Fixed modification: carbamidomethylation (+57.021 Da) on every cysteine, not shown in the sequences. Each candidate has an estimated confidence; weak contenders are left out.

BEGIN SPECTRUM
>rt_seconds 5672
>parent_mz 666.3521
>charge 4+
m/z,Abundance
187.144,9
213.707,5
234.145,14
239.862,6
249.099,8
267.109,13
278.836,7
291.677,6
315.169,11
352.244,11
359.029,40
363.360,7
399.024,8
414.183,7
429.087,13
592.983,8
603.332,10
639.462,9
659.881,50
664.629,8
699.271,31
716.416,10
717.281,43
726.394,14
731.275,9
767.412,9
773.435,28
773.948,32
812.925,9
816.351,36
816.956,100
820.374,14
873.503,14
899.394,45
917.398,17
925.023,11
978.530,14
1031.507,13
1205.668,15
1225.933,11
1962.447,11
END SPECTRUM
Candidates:
1. EHFSSEVTISNLLNLFQRAELSK, very high, 99%
Calculated monoisotopic mass: 2661.3762 Da | Backbone bonds with an ion: 12 of 22 | Neutral mass: 2661.379 Da | Order not shown by the fragments: E1-H2, S4-E6, N14-L15, F16-L21, S22-K23
What each peak is:
mz,ion
234.145,y2
249.099,b2-H2O
267.109,b2
414.183,b3
603.332,y10++
659.881,y11++
699.271,b6-H2O
716.416,y12++
717.281,b6
773.435,y13++
816.351,b7
816.956,y14++
873.503,y15++
899.394,b8-H2O
917.398,b8
978.530,y8
1205.668,y10

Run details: Origin (species): Homo sapiens. Sample details: strain: U2OS; treatment: hydroxyurea; time: 2 h; extract: His10-SUMO-2 conjugate purification (denaturing). Proteins were proteolysed with trypsin. Frag. method: HCD.